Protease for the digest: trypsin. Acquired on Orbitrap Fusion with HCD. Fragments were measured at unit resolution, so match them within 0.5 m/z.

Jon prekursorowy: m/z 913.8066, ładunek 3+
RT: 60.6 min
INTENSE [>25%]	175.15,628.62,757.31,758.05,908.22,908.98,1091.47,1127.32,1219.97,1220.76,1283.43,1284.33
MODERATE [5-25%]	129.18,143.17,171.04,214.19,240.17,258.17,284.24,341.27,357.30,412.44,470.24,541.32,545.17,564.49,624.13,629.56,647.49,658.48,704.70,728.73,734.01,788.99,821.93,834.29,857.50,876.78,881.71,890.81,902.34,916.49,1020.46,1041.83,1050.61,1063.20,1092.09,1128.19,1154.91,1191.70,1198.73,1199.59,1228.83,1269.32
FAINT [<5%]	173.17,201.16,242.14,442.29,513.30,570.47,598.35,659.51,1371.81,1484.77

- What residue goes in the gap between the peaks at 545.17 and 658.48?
  A residue mass of 113.08, that of leucine or isoleucine (L/I), matches the observed gap of 113.31.

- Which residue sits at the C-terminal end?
  Arginine [R].

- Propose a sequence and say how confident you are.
  * GLLGEAGGSEAREGAEQLRAELLQER	99%

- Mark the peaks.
  171.04 (b(2)); 175.15 (y(1)); 284.24 (b(3)); 341.27 (b(4)); 442.29 (a(5)); 470.24 (b(5)); 513.30 (a(6)); 541.32 (b(6)); 545.17 (y(4)); 564.49 (y(9)(2+)); 598.35 (b(7)); 658.48 (y(5)); 659.51 (y(5) isotope); 757.31 (y(13)(2+) or y(21)(3+)); 890.81 (y(15)-H2O(2+) or y(15)-NH3(2+)); 1041.83 (b(21)(2+)); 1091.47 (y(20)-NH3(2+) or y(20)-H2O(2+)); 1127.32 (y(9)); 1128.19 (y(9) isotope); 1154.91 (b(23)(2+)); 1228.83 (y(23)(2+)); 1283.43 (b(25)(2+)); 1484.77 (b(16))

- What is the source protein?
  NEDD4-binding protein 3 (N4bp3, Q8C7U1), residues 444 to 469.

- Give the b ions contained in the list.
  b2, b3, b4, b5, b6, b7, b16, b21, b23 and b25.

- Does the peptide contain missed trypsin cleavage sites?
  Total missed: 2 (after R12 and R19).

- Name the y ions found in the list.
  y1, y4, y5, y9 and y23.